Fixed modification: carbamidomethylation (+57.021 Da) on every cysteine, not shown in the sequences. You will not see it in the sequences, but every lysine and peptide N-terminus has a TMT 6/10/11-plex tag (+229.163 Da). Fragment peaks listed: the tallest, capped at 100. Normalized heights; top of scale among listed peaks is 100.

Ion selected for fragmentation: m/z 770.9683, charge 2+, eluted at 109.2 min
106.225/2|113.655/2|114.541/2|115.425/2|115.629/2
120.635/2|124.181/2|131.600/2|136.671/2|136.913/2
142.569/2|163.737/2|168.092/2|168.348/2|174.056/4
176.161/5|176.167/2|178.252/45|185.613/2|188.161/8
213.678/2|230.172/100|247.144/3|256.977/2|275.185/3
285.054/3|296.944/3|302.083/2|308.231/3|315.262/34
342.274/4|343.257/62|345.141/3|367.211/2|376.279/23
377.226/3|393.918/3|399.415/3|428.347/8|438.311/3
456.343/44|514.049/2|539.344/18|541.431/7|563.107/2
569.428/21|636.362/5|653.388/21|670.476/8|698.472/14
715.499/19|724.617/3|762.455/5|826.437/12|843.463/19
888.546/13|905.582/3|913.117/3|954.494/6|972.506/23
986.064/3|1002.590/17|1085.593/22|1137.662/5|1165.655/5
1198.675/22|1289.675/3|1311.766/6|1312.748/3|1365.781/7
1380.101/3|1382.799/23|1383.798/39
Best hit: LLLEW[Trp->Kynurenin]NYK (prob. 90%)
Mods: oxidation to kynurenine on W5
Elemental formula: C68[13C]8H119N13[15N]2O18
Monoisotopic mass: 1539.9067 Da
Explained intensity: 67%
Protein match: Trigger factor domain protein (Dhaf_0732, B8FW10)
Protein's organism: Desulfitobacterium hafniense
Precursor neutral mass: 1539.922 Da
Order taken from the database: none
Fragment matches: y1 at 376.28, y2 at 539.34, y3 at 653.39, y4 at 843.46, y5 at 972.51, y6 at 1085.59, y7 at 1198.68, b1 at 343.26, b2 at 456.34, b3 at 569.43, b4 at 698.47, b5 at 888.55, b6 at 1002.59, b7 at 1165.66, y3-NH3 at 636.36, y4-NH3 at 826.44, y5-H2O at 954.49, a1 at 315.26, a2 at 428.35, a3 at 541.43, a4 at 670.48, a7 at 1137.66, p-NH3 2+ at 762.46, tag ion at 230.17

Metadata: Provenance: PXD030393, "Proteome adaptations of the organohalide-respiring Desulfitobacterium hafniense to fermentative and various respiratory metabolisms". The sample under study is from Desulfitobacterium hafniense DCB-2. Protease for the digest: trypsin. Data were collected with HCD fragmentation on Orbitrap Fusion Lumos.